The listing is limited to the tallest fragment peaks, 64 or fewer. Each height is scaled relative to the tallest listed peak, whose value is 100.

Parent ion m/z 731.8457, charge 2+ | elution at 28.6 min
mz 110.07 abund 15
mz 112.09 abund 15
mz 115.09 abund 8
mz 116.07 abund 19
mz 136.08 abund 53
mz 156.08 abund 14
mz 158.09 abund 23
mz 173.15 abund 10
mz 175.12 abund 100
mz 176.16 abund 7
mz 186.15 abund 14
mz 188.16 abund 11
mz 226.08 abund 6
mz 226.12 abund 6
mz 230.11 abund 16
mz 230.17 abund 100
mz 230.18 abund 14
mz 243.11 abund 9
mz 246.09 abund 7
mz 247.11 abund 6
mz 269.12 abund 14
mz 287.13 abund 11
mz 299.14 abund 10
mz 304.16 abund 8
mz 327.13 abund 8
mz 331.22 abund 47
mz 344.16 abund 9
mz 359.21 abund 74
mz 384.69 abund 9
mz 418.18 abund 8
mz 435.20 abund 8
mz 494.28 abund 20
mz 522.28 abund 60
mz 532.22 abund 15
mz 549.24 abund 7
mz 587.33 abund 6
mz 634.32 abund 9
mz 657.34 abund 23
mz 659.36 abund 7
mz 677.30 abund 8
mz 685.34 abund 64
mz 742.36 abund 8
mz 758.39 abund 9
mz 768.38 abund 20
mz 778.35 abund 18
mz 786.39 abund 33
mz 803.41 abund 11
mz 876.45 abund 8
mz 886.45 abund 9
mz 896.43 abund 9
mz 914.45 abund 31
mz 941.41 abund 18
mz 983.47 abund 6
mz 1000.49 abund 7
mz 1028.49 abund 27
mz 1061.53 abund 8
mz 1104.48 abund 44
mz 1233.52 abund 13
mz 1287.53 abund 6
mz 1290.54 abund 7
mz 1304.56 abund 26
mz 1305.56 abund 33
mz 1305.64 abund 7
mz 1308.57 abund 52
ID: (+229.16)-EYYTQNMER, almost certain
Mods: a TMT 6/10/11-plex tag on the N-terminus
Theoretical neutral mass: 1461.6761 Da
Error: +0.5 ppm
Explained intensity: 72%
Protein's organism: Homo sapiens
Peaks accounted for:
y1+	175.12
whole tag	230.17
b1+	359.21
b3+	685.34
b2+	522.28
imm(Y)	136.08
a1+	331.22
y8+	1104.48
b4+	786.39
b5+	914.45
b6+	1028.49
y1-NH3+	158.09
a3+	657.34
b4-H2O+	768.38
a2+	494.28
y6+	778.35
y7+	941.41
int(TQ)	230.11
imm(R-NH3)	112.09
y4-NH3+	532.22
y2-NH3+	287.13
int(YY-CO)	299.14
int(TQN)	344.16
b5-H2O+	896.43
int(QN)	243.11
a4+	758.39
a5+	886.45
y2+	304.16
y3+	435.20
y3-NH3+	418.18
y5+	677.30
int(YY)	327.13
a6+	1000.49
int(NM)	246.09
y4+	549.24

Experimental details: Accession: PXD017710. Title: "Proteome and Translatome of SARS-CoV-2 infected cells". The material is from Homo sapiens. Sample details: run type: fraction series; material: cells; fraction: 2. The digesting enzyme was trypsin. The spectra come from Q Exactive HF, and fragmentation was by HCD.